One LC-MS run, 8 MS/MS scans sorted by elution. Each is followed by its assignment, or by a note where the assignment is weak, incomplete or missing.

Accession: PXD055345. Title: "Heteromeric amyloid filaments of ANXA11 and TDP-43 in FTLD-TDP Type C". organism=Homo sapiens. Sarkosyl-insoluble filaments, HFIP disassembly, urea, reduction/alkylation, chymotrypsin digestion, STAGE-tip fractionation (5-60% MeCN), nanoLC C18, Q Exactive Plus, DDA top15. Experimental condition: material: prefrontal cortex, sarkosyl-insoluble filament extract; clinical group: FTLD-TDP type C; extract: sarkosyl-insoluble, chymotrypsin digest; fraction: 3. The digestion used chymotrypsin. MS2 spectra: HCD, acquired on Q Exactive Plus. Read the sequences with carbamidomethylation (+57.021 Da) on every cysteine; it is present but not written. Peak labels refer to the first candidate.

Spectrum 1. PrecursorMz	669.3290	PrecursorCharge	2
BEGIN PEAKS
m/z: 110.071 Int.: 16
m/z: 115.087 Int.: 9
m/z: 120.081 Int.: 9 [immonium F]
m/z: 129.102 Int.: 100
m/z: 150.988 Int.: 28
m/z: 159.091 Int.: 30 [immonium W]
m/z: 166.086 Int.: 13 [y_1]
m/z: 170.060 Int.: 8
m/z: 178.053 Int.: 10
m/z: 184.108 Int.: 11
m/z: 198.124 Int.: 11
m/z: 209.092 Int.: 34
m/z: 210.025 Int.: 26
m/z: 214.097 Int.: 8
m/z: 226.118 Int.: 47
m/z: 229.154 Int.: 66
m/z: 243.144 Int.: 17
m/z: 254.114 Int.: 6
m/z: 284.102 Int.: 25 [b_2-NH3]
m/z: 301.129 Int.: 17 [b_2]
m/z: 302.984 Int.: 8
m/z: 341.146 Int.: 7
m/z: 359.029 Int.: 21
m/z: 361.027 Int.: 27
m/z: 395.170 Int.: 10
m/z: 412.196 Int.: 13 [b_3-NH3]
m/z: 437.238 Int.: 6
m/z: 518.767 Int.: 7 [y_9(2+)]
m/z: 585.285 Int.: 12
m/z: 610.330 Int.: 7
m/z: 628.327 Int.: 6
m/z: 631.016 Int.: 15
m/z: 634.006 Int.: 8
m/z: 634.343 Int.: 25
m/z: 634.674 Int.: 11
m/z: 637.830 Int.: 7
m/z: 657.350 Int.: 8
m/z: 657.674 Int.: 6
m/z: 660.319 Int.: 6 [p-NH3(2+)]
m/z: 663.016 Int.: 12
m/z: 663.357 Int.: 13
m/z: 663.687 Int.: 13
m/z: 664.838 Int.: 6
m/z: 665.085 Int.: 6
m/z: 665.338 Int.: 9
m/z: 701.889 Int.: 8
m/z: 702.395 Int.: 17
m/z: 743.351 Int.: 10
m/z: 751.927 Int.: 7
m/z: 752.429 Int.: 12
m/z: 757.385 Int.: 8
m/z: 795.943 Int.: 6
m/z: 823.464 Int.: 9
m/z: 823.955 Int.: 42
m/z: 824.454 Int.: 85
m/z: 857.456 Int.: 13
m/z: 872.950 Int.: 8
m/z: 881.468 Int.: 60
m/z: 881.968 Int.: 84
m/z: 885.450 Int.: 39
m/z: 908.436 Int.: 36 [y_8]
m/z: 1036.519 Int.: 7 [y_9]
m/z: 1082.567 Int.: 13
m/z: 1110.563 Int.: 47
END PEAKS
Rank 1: WNKPEETKSAF via the M+1 peak
Confidence: uncertain, 60%
Alternative assignments: another sequence or form (uncertain, 40%)

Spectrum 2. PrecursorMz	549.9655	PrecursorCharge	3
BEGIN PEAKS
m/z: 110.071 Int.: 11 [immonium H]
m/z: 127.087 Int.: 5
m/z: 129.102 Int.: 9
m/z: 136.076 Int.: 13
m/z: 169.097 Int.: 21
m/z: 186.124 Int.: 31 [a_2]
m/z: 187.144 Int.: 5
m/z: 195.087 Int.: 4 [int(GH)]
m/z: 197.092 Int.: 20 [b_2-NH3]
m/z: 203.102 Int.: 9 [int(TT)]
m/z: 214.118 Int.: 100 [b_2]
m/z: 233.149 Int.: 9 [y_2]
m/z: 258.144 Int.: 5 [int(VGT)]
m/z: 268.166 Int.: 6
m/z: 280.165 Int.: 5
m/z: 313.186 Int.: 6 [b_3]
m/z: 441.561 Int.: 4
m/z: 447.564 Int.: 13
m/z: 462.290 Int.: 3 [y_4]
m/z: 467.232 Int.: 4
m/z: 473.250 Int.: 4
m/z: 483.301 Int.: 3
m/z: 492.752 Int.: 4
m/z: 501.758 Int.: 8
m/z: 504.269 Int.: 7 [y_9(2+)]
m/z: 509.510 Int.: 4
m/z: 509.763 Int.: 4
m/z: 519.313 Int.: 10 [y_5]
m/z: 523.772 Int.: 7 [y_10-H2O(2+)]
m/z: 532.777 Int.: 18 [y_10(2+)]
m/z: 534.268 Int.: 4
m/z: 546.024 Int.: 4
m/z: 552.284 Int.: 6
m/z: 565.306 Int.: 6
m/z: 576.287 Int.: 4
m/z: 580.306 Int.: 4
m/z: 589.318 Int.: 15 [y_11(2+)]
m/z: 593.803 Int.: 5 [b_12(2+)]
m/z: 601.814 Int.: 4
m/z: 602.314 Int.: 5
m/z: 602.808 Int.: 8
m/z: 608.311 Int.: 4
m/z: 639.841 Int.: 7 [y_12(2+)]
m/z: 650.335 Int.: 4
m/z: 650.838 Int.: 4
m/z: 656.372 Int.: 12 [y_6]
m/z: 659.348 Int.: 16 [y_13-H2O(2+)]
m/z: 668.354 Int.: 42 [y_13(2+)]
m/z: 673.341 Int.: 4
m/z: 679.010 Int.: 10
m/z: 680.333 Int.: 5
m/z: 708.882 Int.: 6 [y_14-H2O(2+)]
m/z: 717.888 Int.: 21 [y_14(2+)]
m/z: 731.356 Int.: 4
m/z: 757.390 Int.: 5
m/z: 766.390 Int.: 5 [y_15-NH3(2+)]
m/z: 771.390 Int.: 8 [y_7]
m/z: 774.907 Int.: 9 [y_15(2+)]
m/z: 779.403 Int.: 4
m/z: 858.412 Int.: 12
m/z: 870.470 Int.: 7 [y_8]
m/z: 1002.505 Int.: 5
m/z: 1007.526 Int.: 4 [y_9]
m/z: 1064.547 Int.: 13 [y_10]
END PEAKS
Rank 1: VNVGTIGHVDHGKTTL
Confidence: secure, 99%

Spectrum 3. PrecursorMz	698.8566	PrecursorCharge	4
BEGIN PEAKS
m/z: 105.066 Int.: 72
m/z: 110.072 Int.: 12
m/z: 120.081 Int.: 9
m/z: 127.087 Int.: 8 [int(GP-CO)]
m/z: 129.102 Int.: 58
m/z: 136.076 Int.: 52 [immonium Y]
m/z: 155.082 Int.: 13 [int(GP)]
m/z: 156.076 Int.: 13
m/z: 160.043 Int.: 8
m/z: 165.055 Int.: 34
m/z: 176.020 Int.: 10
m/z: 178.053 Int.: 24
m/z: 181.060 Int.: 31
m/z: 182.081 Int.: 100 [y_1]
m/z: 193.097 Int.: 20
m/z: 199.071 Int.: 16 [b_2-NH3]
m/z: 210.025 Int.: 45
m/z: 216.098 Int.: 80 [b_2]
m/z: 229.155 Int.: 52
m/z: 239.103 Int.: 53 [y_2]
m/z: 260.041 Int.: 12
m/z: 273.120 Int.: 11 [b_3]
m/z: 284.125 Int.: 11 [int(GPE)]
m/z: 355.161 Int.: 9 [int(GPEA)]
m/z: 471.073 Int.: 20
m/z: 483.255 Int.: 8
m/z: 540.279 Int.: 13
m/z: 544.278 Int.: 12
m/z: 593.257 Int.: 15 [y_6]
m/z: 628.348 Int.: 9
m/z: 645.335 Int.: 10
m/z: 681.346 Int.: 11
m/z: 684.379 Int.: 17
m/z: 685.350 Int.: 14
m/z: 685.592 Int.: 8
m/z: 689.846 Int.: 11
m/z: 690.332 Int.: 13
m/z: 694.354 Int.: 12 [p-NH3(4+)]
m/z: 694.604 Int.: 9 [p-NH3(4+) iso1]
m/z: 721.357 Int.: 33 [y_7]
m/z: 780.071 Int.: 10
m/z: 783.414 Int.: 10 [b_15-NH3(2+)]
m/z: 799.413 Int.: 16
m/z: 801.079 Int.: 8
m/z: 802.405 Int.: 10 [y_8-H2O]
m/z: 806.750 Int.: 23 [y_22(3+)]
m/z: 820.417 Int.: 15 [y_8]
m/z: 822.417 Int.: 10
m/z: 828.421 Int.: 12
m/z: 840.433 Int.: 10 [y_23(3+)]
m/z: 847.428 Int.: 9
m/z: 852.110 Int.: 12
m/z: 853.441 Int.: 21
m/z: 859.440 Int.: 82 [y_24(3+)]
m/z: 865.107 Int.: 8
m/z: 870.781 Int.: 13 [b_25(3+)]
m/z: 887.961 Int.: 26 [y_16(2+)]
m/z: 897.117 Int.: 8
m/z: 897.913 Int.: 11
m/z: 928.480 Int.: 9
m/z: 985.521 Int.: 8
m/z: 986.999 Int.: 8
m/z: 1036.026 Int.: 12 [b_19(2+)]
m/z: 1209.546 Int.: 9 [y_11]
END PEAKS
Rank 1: SQGTGTDKNKPNIKICTQVKGPEAGY via the M+1 peak
Confidence: probable, 90%

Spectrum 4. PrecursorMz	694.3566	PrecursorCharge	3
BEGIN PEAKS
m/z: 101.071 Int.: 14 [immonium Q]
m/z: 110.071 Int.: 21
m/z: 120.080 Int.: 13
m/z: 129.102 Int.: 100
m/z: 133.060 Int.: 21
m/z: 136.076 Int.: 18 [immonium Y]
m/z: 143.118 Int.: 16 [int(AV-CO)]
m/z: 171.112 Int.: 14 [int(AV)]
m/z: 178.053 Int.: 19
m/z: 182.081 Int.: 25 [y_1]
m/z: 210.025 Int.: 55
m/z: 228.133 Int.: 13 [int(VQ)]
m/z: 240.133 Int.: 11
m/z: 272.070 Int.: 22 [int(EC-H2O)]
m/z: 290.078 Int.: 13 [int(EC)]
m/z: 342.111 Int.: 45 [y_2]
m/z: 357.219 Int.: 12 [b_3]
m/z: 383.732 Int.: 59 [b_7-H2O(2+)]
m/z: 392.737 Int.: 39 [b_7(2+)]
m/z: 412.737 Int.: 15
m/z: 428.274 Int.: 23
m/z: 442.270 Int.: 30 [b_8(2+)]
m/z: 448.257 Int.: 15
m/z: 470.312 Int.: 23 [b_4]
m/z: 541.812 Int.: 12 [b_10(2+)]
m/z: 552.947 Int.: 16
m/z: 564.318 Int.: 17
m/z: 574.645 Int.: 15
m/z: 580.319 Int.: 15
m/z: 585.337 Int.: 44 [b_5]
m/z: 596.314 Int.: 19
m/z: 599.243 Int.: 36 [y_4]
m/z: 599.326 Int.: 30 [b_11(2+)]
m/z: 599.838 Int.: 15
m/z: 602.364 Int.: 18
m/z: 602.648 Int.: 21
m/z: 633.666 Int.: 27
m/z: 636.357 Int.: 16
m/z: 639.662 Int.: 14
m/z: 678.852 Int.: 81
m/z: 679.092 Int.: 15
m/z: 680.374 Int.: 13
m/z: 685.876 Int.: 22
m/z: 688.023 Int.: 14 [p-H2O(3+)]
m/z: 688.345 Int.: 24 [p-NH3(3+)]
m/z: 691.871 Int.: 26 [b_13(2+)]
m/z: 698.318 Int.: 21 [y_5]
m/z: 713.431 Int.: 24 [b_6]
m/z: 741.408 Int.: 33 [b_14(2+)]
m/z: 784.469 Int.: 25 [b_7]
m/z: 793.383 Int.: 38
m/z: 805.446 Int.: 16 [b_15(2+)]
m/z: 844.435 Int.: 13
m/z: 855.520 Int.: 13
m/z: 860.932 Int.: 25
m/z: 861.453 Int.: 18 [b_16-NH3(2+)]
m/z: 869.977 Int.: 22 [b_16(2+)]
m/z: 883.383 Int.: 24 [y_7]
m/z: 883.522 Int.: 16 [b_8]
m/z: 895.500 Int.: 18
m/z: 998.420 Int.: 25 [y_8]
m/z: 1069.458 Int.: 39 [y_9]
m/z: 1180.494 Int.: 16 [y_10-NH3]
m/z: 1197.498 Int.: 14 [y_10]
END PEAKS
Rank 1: RTVLDKAVQADGQVKECY via the M+1 peak
Confidence: secure, 99%

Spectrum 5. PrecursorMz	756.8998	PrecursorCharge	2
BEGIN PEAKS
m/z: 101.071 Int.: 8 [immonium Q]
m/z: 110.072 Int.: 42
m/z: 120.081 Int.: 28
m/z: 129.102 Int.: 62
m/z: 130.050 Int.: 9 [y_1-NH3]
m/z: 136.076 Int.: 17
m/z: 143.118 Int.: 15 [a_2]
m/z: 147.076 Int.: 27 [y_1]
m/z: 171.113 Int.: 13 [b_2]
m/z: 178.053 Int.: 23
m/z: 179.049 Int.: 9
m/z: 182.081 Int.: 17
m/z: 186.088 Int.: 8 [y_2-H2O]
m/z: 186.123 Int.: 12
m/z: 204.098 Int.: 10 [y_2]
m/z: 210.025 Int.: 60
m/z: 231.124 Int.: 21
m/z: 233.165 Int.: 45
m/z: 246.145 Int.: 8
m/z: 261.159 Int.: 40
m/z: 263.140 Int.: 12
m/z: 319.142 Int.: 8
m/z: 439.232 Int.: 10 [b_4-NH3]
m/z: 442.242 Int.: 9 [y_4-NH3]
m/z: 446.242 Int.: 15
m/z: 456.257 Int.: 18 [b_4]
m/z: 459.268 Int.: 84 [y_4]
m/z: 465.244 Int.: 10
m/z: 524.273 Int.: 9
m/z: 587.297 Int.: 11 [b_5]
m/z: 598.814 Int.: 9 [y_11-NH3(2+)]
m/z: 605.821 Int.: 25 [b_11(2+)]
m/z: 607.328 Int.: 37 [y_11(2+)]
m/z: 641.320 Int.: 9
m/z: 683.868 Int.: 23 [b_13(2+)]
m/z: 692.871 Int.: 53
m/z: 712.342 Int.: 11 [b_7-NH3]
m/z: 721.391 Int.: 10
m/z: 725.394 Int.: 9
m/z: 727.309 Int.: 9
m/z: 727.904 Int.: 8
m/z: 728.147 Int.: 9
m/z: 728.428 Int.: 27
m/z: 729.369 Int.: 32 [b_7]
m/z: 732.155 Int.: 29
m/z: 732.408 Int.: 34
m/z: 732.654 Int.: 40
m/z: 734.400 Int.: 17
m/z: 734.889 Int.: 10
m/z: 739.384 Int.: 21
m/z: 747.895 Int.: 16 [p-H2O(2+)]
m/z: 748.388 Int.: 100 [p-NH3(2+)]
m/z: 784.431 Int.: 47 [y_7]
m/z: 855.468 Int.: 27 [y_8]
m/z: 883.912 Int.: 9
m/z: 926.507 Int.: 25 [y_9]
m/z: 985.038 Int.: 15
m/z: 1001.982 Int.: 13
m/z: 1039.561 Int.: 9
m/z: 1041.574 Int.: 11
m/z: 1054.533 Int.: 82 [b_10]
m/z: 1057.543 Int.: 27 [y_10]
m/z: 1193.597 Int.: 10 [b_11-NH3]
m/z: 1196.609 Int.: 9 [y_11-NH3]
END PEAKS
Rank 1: GLERMAAPIDRVGQ
Confidence: secure, 99%

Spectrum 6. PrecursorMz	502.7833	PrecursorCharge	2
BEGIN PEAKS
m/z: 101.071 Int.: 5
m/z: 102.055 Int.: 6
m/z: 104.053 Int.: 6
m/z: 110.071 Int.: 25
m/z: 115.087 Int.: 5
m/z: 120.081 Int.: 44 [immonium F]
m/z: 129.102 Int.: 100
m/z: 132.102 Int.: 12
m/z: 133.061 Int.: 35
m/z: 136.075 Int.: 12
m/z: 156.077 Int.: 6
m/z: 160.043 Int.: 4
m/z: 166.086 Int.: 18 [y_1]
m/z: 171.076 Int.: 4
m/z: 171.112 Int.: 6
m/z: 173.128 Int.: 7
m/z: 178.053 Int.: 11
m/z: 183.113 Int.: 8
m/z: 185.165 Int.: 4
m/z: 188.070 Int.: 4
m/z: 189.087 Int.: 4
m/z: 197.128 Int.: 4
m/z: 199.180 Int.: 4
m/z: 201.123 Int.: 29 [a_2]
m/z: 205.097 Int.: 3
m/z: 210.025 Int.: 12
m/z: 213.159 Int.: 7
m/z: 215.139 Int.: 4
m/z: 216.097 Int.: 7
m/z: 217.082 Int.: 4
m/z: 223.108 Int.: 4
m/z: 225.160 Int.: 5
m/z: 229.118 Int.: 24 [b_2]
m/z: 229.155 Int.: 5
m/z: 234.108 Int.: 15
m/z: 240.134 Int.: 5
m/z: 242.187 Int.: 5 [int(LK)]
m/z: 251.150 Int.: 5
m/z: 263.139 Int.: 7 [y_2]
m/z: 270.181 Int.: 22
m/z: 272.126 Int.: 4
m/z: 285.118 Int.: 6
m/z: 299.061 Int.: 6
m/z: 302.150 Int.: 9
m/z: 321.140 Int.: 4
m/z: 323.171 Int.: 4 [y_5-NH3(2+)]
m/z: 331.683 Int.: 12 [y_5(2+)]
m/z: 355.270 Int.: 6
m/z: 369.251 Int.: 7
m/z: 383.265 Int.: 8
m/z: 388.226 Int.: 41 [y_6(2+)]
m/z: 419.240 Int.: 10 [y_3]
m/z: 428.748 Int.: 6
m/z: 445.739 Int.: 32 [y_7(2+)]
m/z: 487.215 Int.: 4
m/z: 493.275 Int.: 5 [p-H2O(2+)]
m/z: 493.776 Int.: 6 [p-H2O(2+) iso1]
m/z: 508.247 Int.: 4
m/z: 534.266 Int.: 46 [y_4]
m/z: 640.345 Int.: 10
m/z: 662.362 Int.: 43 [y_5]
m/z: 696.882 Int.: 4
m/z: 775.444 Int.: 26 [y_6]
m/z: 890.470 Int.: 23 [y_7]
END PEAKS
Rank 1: IDLKDRPF via the M+1 peak
Confidence: secure, 99%

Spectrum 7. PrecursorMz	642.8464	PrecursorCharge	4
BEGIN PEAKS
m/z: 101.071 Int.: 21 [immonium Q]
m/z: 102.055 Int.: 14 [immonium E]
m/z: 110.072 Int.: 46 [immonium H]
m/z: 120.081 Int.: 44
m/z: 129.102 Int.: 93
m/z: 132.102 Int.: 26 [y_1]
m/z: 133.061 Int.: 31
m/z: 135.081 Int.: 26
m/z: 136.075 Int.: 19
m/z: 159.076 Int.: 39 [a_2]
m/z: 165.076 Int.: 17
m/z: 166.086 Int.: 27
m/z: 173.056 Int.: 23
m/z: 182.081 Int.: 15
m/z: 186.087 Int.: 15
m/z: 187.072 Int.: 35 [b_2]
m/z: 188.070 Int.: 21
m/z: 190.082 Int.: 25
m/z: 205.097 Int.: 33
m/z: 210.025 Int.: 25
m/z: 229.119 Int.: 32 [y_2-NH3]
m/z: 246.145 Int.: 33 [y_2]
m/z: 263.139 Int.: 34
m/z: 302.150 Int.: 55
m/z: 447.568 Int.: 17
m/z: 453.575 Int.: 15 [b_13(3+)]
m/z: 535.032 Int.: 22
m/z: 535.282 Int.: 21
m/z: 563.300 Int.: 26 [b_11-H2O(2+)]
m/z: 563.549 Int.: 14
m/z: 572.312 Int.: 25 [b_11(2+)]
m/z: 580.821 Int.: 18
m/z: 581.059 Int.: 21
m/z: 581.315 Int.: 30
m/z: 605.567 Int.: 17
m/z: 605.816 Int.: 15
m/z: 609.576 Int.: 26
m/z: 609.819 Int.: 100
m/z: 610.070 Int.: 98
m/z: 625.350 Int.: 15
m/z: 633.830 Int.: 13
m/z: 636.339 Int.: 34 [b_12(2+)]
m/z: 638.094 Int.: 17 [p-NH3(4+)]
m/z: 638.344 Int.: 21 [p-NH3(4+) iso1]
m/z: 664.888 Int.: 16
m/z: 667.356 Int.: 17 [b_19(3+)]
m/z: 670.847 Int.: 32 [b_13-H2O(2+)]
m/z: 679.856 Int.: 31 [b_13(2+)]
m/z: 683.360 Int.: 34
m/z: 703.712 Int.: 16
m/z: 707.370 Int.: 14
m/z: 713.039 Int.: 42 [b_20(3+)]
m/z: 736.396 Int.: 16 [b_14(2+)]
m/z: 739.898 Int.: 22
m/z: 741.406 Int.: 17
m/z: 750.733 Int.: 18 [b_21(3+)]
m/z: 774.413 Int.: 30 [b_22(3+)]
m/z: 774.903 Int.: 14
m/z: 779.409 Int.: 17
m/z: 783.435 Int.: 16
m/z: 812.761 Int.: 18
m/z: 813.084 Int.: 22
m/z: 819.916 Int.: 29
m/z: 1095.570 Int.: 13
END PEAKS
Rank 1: DATKARLASTQQSLAEKEAHLANL via the M+2 peak
Confidence: probable, 90%

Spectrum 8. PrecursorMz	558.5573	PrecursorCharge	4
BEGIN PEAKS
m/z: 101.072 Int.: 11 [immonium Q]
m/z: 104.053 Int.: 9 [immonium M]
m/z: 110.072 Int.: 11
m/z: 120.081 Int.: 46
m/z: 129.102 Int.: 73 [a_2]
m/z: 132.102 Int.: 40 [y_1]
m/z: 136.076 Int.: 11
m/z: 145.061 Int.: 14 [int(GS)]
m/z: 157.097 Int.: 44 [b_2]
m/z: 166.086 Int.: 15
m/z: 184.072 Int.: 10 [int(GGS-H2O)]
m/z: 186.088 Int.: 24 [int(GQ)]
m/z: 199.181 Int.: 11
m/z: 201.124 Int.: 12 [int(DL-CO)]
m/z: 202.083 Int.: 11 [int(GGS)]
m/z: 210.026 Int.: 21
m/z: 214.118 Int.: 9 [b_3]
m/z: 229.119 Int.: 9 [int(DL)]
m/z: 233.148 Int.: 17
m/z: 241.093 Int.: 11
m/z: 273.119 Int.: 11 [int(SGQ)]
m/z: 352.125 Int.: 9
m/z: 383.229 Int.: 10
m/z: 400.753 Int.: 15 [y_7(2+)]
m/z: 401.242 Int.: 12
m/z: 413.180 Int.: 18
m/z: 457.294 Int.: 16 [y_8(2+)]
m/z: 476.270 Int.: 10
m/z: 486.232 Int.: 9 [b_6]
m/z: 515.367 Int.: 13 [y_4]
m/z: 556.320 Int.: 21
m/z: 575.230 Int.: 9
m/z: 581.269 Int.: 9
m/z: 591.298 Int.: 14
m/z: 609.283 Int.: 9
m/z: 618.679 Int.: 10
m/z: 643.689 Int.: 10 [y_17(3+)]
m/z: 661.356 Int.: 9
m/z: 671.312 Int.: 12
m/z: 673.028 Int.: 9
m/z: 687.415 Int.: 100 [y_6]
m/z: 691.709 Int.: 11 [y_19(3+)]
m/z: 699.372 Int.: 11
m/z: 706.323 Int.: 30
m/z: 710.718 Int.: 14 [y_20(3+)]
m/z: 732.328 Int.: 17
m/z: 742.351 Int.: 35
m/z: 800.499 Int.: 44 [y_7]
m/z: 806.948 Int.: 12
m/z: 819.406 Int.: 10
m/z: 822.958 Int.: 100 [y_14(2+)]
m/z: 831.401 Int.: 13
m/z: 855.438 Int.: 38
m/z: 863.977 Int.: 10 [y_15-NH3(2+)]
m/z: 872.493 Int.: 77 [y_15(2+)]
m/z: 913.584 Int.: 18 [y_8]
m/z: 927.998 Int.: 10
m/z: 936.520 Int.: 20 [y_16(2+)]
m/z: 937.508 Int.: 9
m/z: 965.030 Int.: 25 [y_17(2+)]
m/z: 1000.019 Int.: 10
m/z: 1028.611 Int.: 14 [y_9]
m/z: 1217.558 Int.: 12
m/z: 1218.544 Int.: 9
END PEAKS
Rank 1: VGGSGQVSERIMDLLGDRVKL via the M+2 peak
Confidence: secure, 99%